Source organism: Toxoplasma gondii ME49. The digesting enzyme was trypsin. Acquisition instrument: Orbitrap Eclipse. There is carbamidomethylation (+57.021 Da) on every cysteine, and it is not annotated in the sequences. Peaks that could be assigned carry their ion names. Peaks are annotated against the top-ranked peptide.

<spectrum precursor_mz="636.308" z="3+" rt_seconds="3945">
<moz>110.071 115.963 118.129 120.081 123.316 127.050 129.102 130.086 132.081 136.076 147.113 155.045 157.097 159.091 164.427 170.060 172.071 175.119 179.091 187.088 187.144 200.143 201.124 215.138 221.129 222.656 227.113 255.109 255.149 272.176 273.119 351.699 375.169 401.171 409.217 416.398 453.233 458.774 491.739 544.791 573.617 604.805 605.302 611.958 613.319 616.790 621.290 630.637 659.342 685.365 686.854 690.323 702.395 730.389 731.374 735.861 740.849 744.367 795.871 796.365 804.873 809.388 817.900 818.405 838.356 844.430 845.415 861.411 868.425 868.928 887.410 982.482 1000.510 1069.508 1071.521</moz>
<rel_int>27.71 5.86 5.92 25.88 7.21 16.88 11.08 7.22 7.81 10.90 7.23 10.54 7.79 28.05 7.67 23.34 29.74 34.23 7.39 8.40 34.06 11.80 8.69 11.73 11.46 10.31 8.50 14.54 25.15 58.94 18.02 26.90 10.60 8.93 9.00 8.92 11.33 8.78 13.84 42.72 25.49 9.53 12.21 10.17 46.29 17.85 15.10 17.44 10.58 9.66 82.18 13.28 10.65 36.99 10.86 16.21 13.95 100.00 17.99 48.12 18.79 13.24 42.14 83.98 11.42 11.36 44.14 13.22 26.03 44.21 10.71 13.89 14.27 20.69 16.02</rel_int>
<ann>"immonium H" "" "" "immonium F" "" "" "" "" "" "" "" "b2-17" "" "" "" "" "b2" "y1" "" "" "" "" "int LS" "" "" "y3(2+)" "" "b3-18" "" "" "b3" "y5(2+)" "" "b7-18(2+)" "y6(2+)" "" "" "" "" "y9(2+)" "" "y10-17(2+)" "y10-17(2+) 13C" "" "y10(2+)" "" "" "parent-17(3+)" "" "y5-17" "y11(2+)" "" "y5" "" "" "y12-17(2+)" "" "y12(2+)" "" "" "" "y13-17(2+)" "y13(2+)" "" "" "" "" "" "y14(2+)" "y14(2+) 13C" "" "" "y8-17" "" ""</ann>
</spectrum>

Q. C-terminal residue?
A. Arginine (R).

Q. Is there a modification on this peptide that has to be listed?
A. No.

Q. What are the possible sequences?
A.
1) GNTFDFHALSDEELRR [near certain, 99%]

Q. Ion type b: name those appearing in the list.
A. b2 and b3.